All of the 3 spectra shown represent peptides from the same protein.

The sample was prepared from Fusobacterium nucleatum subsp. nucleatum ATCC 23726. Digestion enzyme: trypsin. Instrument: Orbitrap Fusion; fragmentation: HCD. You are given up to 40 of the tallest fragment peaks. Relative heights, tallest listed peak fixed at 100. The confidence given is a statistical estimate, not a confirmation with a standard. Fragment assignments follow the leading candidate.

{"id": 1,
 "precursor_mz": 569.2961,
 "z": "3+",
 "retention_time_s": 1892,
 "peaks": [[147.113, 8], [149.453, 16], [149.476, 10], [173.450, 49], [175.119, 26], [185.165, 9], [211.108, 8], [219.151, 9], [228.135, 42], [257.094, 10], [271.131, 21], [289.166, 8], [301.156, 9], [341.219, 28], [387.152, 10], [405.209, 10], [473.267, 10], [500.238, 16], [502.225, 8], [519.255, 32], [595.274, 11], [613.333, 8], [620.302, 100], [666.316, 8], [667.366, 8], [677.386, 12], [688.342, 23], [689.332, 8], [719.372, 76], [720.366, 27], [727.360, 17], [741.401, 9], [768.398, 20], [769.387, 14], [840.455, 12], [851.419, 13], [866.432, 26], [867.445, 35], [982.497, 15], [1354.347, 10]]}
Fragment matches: 175.119: y1 +R | 405.209: y3 +TE | 519.255: y4 +N | 620.302: y5 +T | 719.372: y6 +V | 866.432: y7 +F | 228.135: b2 +VQ | 341.219: b3 +I | 727.360: b7 | 840.455: b8 +L | 502.225: y4-NH3 | 211.108: b2-NH3 | 387.152: internal-VGDD
Proposed peptide: VQIVGDDLFVTNTER
ID confidence: 0.99

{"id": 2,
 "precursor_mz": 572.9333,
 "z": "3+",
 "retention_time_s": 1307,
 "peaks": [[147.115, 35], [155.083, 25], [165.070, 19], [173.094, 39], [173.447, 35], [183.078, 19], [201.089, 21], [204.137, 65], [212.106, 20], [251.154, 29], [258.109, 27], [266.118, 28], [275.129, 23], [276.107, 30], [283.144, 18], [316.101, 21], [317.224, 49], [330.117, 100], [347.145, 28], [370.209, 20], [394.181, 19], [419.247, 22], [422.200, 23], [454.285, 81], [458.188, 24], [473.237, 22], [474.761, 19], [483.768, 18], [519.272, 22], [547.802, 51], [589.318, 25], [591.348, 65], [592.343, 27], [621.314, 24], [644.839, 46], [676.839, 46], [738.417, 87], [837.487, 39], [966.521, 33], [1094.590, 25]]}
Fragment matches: 147.115: y1 +K | 204.137: y2 +G | 317.224: y3 +L | 454.285: y4 +H | 591.348: y5 +H | 738.417: y6 +F | 837.487: y7 +V | 419.247: y7^2 | 966.521: y8 +E | 483.768: y8^2 | 1094.590: y10 +GA | 547.802: y10^2 | 621.314: y11^2 +M(+15.99) | 201.089: b2 +EA | 474.761: y8-H2O^2 | 589.318: y11-CH4SO^2 | 676.839: y12-NH3^2 | 183.078: b2-H2O | 330.117: b3-H2O | 173.094: a2 | 251.154: internal-HL | 275.129: internal-HH | 276.107: internal-M(+15.99)Q | 347.145: internal-AM(+15.99)Q | 422.200: internal-FHH
Proposed peptide: EAM(+15.99)QM(+15.99)GAEVFHHLGK
ID confidence: 0.99

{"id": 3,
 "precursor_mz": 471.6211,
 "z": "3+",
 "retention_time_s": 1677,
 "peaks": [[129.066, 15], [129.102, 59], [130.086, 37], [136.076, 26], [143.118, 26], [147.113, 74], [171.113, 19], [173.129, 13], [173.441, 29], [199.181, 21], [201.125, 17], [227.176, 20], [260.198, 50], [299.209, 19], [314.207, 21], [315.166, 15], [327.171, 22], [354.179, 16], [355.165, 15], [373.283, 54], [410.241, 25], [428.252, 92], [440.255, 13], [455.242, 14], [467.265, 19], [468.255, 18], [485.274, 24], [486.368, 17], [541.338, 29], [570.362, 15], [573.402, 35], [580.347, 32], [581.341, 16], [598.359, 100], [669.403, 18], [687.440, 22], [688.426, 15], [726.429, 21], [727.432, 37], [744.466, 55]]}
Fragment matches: 147.113: y1 +K | 260.198: y2 +I | 373.283: y3 +L | 486.368: y4 +I | 573.402: y5 +S | 687.440: y6 +N | 744.466: y7 +G | 299.209: b3 +KGI | 428.252: b4 +E | 541.338: b5 +L | 598.359: b6 +G | 669.403: b7 +A | 129.102: y1-H2O | 130.086: y1-NH3 | 727.432: y7-NH3 | 410.241: b4-H2O | 580.347: b6-H2O | 455.242: b10-H2O^2 | 570.362: a6 | 129.066: internal-GA | 143.118: internal-GI-CO | 171.113: internal-GI | 173.129: internal-SI-CO | 199.181: internal-IL-CO | 201.125: internal-SI | 227.176: internal-IL | 314.207: internal-SIL | 315.166: internal-NSI
Proposed peptide: KGIELGAGNSILIK
ID confidence: 0.99

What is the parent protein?
Enolase (eno, Q8RI55).

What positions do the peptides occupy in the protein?
EAMQMGAEVFHHLGK (177-191), VQIVGDDLFVTNTER (313-327), KGIELGAGNSILIK (330-343).

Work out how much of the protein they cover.
44 of 434 residues covered (10%).